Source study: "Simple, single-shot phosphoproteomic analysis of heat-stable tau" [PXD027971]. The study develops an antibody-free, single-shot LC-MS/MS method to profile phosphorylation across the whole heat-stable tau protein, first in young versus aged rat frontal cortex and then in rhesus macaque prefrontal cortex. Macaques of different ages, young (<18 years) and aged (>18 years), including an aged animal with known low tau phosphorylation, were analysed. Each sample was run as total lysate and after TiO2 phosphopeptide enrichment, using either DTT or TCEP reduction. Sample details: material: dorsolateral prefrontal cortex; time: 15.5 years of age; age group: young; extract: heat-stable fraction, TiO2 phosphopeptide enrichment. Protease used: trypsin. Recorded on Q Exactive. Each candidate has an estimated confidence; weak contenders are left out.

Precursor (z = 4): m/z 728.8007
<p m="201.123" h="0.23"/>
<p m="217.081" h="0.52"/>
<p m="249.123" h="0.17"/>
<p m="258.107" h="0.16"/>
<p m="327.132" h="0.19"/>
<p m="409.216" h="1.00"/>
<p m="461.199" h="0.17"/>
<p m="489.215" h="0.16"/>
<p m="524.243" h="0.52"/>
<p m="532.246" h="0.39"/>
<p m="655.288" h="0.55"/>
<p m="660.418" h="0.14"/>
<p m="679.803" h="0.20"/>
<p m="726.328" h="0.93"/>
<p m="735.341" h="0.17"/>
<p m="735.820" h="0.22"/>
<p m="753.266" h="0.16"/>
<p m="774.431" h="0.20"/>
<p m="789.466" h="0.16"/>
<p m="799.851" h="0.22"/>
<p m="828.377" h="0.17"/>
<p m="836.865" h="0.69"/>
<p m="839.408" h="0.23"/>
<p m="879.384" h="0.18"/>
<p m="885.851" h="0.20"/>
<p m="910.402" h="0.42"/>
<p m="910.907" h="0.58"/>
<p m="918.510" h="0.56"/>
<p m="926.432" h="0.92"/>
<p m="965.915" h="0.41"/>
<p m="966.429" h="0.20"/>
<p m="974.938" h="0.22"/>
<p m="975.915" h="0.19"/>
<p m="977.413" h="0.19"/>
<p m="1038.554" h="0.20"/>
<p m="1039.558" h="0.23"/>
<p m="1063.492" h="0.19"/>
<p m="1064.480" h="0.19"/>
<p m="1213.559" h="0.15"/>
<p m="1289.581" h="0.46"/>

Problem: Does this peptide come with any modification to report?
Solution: Yes. Mods: oxidation on M6 and phosphorylation on S14.

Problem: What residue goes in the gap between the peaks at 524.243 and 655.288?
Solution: Difference 131.045, in line with methionine (M) (residue mass 131.040).

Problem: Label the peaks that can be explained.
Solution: int(SI) = 201.123 | b2 = 217.081 | int(EQ) = 258.107 | b3-H2O = 327.132 | y3 = 409.216 | y4 = 524.243 | y9++ = 532.246 | y5 = 655.288 | y12-H3PO4++ = 679.803 | y6 = 726.328 | b7 = 753.266 | y15-H3PO4++ = 836.865 | y7 = 839.408 | y15++ = 885.851 | y16-H3PO4++ = 910.402 | y16-H3PO4++ isotope = 910.907 | y8 = 926.432 | y17-H3PO4++ = 974.938 | y9 = 1063.492 | y11 = 1289.581

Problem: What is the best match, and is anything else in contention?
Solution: SEQSSM(+15.99)SIEFGQES(+79.97)PEHSLAMDFSR (very high)

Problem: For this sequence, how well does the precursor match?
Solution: Theoretical m/z 728.7992; mass error +2.0 ppm.